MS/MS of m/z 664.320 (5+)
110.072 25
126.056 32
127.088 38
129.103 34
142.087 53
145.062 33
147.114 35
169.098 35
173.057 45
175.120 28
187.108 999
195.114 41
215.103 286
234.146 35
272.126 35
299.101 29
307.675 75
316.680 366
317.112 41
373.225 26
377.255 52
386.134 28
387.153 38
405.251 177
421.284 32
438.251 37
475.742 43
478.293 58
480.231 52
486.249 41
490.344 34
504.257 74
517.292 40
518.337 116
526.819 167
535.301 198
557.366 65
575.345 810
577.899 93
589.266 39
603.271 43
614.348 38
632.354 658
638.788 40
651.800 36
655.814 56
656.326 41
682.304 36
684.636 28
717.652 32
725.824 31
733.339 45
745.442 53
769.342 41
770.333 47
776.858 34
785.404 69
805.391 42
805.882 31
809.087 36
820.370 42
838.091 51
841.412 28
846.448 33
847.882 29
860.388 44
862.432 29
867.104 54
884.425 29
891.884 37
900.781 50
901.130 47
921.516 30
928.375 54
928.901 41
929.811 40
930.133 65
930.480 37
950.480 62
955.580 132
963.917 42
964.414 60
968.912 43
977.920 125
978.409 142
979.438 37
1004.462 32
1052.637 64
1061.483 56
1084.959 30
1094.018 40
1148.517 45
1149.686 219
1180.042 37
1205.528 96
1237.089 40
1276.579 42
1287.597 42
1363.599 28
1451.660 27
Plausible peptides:
  DVGDGSSTSSAGSGGSPDHHHHVPPPLLPPGPHK: high, 99%
Intensity explained: 63%
Bond coverage: 17 of 33
From protein: Coiled-coil domain-containing protein 85C (CCDC85C, A6NKD9)
Taxon: Homo sapiens
Fragment ions: {"110.072": "Imm-H", "129.103": "y(1)-H2O", "145.062": "int GS", "147.114": "y(1)", "173.057": "int GD", "187.108": "a(2)", "195.114": "int PP", "215.103": "b(2)", "272.126": "b(3)", "316.680": "y(6)^2+", "317.112": "int GDGS", "373.225": "y(7)^2+", "387.153": "b(4)", "405.251": "int PPPL", "421.284": "int PPLL", "438.251": "y(4)", "478.293": "y(9)^2+", "486.249": "int PPGPH", "518.337": "int PPPLL", "526.819": "y(10)^2+", "535.301": "y(5)", "575.345": "y(11)^2+", "632.354": "y(6)", "745.442": "y(7)", "785.404": "y(23)^3+", "809.087": "y(24)^3+", "838.091": "y(25)^3+", "867.104": "y(26)^3+", "900.781": "y(27)^3+", "929.811": "y(28)^3+", "955.580": "y(9)", "1052.637": "y(10)", "1084.959": "b(23)^2+", "1149.686": "y(11)"}

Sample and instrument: The sample originates from Homo sapiens. Proteins were proteolysed with trypsin. Ions fragmented via HCD.